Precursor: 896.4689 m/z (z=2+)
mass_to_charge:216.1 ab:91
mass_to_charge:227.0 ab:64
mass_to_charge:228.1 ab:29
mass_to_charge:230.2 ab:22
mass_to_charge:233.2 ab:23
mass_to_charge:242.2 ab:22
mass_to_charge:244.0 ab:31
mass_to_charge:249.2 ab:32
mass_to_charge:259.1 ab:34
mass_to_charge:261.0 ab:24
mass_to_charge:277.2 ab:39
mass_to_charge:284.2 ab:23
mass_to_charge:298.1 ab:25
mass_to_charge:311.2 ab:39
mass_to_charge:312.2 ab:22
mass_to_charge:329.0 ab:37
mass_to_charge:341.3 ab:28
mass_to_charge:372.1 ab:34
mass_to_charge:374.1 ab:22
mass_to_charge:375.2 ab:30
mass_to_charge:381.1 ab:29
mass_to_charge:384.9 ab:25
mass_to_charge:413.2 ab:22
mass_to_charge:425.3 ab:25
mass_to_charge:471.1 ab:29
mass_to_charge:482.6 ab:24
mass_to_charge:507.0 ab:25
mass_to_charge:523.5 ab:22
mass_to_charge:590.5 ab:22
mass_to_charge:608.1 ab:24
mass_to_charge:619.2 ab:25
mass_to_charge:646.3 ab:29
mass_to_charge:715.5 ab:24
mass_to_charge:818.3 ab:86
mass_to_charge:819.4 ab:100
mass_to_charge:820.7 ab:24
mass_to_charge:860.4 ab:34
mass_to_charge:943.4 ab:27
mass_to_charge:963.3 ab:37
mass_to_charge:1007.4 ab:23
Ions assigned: 216.1 is b2, 259.1 is y2-NH3, 311.2 is b3-H2O, 329.0 is b3, 375.2 is y3, 425.3 is b4-H2O, 646.3 is y6, 860.4 is y8, 1007.4 is y9
Match: TNINTQLM[Oxidation]TIEAAVTR
Match probability: 0.90
Next best: none found
Matched intensity: 26% | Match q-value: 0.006 | Observed mass: 1790.923 Da | Order not fixed by the main ion series: T1-N2, N4-L7, T9-I10, E11-A13, V14-R16

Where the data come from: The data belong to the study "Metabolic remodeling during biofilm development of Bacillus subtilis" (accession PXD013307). Taxon: Bacillus subtilis subsp. subtilis NCIB 3610 = ATCC 6051 = DSM 10. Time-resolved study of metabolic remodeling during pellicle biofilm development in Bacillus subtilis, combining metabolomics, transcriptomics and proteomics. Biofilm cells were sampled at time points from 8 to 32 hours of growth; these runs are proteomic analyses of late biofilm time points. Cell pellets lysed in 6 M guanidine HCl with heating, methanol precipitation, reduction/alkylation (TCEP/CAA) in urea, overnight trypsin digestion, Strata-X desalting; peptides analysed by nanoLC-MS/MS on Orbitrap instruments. Sample conditions: strain: NCIB 3610; material: pellicle biofilm cells; time: 32 h. Protein digestion was performed with trypsin. The data were collected using HCD fragmentation. Fragment m/z values are accurate only to about 0.5.